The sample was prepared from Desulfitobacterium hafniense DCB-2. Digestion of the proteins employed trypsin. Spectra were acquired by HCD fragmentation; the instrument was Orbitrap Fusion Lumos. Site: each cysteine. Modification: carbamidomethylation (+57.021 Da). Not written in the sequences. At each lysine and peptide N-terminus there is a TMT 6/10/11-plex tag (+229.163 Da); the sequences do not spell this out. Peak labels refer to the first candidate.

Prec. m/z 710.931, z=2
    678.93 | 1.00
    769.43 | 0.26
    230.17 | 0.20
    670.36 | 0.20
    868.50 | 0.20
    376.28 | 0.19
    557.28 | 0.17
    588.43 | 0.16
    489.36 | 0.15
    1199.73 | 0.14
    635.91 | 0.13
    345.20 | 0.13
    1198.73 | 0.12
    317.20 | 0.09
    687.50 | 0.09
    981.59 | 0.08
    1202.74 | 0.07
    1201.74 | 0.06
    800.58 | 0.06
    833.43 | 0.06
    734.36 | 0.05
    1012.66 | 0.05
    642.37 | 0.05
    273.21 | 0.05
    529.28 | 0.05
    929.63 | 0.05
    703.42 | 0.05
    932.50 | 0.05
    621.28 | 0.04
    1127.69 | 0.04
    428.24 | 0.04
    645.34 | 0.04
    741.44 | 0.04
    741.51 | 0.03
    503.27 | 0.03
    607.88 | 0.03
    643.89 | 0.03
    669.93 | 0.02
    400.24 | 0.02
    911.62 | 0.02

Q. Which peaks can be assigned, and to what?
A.
ion	m/z
y1 +K	376.28
y2 +I	489.36
y3 +V	588.43
y4 +V	687.50
y5 +L	800.58
y6 +E	929.63
b1 +D	345.20
b3 +M[+15.9949]E	621.28
b4 +L	734.36
b5 +V	833.43
b6 +V	932.50
y6-H2O	911.62
y7-CH4SO	1012.66
b2-CH4SO	428.24
b3-CH4SO	557.28
b4-CH4SO	670.36
b5-CH4SO	769.43
b6-CH4SO	868.50
b7-CH4SO	981.59
a1	317.20
precursor-CH4SO 2+	678.93
whole tag	230.17

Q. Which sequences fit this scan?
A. DM[+15.9949]ELVVIK (prob. 99%)

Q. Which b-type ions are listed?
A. b1, b3, b4, b5 and b6.

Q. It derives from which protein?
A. DNA topoisomerase 3 (topB, B8FZ29), residues 72 to 79.

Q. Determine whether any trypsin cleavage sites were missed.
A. Count: 0.

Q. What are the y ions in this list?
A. y1, y2, y3, y4, y5 and y6.